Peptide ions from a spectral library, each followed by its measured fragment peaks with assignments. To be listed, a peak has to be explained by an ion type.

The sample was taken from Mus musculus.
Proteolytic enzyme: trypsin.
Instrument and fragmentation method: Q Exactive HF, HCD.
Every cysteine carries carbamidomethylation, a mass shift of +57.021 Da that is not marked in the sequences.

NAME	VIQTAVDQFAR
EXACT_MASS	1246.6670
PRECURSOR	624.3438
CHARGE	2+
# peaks
120.081:56 "Imm-F"
158.093:31 "y1-NH3"
175.119:100 "y1"
185.165:74 "a2"
213.160:26 "b2"
521.285:49 "y4"
636.310:39 "y5"
735.378:34 "y6"
806.416:36 "y7"
907.463:54 "y8"
1017.515:13 "y9-H2O"
1018.496:19 "y9-NH3"
1035.523:21 "y9"
END
ID confidence: 99%

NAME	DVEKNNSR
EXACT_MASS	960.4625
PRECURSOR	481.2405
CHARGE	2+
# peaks
112.087:1 "Imm-R-NH3"
158.093:3 "y1-NH3"
175.119:9 "y1"
187.108:100 "a2"
201.124:4 "int VE-CO"
215.103:15 "b2"
229.094:2 "int NN"
229.119:2 "int VE"
240.135:15 "int EK-H2O"
245.125:2 "y2-NH3"
258.145:1 "int EK"
262.151:7 "y2"
301.157:4 "y5-NH3++"
309.670:8 "y5++"
359.168:3 "y3-NH3"
365.186:11 "y6-H2O++"
374.191:4 "y6++"
376.195:11 "y3"
423.726:4 "y7++"
472.228:2 "y4-H2O"
472.726:2 "precursor-NH3++"
473.211:7 "y4-NH3"
490.238:50 "y4"
600.323:1 "y5-H2O"
601.306:5 "y5-NH3"
618.333:42 "y5"
729.366:9 "y6-H2O"
730.348:6 "y6-NH3"
747.376:53 "y6"
END
ID confidence: 99%